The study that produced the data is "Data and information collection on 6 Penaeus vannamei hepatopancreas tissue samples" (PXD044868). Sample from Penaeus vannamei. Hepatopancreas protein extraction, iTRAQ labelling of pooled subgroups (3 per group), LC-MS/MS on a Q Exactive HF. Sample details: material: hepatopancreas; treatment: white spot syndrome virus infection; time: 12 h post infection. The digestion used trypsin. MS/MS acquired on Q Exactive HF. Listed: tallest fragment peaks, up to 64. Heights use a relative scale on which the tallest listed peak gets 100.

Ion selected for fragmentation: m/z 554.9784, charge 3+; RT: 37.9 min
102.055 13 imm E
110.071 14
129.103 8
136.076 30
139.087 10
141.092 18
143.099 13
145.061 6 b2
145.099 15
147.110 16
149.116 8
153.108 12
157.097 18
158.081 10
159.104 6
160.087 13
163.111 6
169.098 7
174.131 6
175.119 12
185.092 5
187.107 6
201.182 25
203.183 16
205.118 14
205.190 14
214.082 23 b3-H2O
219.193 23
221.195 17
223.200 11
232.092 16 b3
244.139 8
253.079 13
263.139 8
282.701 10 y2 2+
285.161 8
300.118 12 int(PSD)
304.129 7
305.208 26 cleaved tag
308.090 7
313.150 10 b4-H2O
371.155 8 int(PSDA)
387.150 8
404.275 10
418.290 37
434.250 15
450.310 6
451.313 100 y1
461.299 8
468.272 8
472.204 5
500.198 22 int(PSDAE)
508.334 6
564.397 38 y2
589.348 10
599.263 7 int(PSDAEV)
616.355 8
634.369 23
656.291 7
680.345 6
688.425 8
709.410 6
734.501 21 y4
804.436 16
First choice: SGSVPSDAEVGLLK[+304.2054]
Certainty: medium
Precursor neutral mass: 1661.913 Da